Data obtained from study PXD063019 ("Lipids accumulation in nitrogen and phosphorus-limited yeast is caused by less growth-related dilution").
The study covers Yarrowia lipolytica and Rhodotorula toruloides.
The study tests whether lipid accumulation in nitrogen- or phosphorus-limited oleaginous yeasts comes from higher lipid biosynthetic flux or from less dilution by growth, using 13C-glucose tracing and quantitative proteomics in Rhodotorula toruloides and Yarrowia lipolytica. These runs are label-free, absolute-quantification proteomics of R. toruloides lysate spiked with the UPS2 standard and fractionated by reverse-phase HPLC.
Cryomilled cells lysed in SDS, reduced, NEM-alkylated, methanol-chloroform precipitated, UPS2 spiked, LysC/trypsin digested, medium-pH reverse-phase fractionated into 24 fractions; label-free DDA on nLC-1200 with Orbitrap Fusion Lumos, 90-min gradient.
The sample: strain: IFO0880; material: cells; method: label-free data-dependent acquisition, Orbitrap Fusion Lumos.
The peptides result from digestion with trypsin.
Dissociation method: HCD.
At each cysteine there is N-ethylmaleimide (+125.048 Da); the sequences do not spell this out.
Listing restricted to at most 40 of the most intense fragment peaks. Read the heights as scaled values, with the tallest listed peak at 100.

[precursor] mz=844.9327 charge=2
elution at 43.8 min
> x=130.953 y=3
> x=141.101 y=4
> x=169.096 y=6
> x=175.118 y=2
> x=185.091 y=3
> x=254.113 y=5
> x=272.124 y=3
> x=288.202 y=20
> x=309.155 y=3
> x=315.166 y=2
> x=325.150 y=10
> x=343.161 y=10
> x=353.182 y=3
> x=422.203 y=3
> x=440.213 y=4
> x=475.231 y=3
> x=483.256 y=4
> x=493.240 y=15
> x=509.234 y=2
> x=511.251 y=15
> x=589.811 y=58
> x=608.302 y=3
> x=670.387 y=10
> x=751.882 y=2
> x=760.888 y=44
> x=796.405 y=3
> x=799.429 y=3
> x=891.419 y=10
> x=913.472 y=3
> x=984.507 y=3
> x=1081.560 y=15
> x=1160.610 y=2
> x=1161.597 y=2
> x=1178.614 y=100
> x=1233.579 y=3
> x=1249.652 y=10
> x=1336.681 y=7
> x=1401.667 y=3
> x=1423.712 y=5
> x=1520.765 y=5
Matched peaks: 175.118 = y1 +R, 288.202 = y2 +L, 670.387 = y6, 799.429 = y7 +E, 913.472 = y8 +N, 984.507 = y9 +A, 1081.560 = y10 +P, 1178.614 = y11 +P, 589.811 = y11^2+, 1249.652 = y12 +A, 1336.681 = y13 +S, 1423.712 = y14 +S, 1520.765 = y15 +P, 760.888 = y15^2+, 796.405 = y16^2+ +A, 169.096 = b2 +PA, 353.182 = b4 +PS, 440.213 = b5 +S, 511.251 = b6 +A, 608.302 = b7 +P, 1401.667 = b15, 1160.610 = y11-H2O, 1161.597 = y11-NH3, 751.882 = y15-H2O^2+, 422.203 = b5-H2O, 493.240 = b6-H2O, 141.101 = a2, 483.256 = a6, 185.091 = internal PS, 254.113 = internal PSS-H2O, 272.124 = internal PSS, 343.161 = internal APSS, 509.234 = internal PPANE
Likeliest peptide: PAPSSAPPANEPAVDLR - 99%
Modified residues: none
Chemical formula: C73H117N21O25
Precursor error: -1.2 ppm
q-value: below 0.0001
Order not fixed by the main ion series: P12-D15